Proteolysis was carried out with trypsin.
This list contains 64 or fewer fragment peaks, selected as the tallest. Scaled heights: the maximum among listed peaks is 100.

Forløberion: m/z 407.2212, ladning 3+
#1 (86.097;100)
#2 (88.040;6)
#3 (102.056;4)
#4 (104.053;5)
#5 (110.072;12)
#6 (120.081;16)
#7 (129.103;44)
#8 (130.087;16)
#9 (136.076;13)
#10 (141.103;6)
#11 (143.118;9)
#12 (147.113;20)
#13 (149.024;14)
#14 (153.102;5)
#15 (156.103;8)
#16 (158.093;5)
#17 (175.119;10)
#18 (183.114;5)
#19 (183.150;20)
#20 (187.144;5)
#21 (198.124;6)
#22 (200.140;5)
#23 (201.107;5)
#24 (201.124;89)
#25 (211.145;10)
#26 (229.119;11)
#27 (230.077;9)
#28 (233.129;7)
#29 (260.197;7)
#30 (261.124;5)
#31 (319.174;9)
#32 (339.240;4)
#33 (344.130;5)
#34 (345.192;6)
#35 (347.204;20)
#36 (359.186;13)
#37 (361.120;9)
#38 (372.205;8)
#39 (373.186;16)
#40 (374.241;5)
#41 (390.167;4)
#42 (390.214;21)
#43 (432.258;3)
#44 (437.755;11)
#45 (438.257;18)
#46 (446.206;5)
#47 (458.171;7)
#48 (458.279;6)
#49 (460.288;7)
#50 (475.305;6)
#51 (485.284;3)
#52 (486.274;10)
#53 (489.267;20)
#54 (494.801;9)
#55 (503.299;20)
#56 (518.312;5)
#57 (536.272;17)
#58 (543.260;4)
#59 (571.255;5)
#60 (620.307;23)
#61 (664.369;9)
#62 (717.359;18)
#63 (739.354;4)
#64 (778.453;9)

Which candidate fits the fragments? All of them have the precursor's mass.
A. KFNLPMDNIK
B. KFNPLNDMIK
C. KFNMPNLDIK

The answer is A. b and y ions that find a matching peak: 9 for A, 4 for B and 3 for C.

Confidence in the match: 99%
Peak assignments:
* 86.10 = Imm-L/I
* 129.10 = y1-H2O
* 620.31 = y5
* 390.21 = b3
* 147.11 = y1
* 503.30 = b4
* 489.27 = y4
* 717.36 = y6
* 120.08 = Imm-F
* 130.09 = y1-NH3
* 373.19 = b3-NH3
* 359.19 = y6++
* 486.27 = b4-NH3
* 361.12 = int(MDN)
* 372.21 = b3-H2O
* 260.20 = y2
* 458.17 = int(PMDN)
* 475.31 = a4
* 88.04 = Imm-D
* 571.26 = int(PMDNI)
* 374.24 = y3
* 104.05 = Imm-M
* 344.13 = int(PMD)
* 485.28 = b4-H2O